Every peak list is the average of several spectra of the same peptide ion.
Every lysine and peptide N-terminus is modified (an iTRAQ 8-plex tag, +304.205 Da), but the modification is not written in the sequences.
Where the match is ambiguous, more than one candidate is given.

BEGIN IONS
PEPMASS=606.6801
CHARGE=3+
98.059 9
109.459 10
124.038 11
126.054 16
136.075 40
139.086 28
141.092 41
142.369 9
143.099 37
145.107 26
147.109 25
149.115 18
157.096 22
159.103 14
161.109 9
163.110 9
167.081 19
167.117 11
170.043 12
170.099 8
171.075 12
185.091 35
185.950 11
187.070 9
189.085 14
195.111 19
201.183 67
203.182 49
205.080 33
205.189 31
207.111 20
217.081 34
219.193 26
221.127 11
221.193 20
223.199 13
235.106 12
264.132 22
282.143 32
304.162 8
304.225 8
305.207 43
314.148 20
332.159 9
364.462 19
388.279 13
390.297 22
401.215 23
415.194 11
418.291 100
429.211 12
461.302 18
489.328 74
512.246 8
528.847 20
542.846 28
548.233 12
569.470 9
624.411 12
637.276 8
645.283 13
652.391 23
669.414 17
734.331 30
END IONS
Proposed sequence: IAYKPPSFTDA 99%
Modified residues: only the fixed ones
Calculated monoisotopic mass: 1817.0185 Da
Share of listed intensity explained: 38%
Organism: Arabidopsis thaliana
Ions assigned: b1 418.291; b2 489.328; whole tag 305.207; imm Y 136.075; y2 205.080; internal PPS 282.143; y7 734.331; b4++ 542.846; b3 652.391; a1 390.297; internal PPS-H2O 264.132; internal PSF-H2O 314.148; internal PPSFTD 645.283; internal PPSF 429.211; internal PSFTD 548.233; y2-H2O 187.070; internal PSF 332.159; y6 637.276

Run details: Sample species: Arabidopsis thaliana. Precursor fragmentation: HCD.